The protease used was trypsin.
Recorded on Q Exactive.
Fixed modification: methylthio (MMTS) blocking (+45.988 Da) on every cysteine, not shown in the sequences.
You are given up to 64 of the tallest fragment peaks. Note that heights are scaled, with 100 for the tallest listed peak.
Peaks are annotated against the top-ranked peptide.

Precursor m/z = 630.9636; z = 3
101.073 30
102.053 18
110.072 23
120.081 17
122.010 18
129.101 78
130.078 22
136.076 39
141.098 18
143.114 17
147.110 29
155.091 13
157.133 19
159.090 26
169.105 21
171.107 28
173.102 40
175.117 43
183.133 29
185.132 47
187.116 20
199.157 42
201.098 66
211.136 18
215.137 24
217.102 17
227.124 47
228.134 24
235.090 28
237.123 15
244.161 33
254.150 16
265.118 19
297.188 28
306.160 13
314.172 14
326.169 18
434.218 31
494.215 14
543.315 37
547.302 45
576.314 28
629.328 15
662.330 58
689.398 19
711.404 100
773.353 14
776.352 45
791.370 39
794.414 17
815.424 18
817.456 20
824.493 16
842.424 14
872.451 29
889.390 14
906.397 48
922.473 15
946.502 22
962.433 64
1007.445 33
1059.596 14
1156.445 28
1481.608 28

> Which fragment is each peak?
y(1) +R = 175.117; y(2) +M = 306.160; y(3) +Q = 434.218; y(4) +I = 547.302; y(5) +D = 662.330; y(6) +E = 791.370; y(7) +D = 906.397; y(8) +T = 1007.445; y(9) +C = 1156.445; y(12) +PEV = 1481.608; internal PEV = 326.169; immonium E = 102.053

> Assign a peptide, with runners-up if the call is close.
LPAKPEVCTDEDIQMR [high]

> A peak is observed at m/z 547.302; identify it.
m/z 547.302 is identified as y(4), representing the last 4 residues (IQMR), charge 1+.

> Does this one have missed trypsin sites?
No.

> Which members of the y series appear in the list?
y1, y2, y3, y4, y5, y6, y7, y8, y9 and y12.

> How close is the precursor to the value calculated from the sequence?
The computed m/z is 630.9635; the error is therefore +0.2 ppm.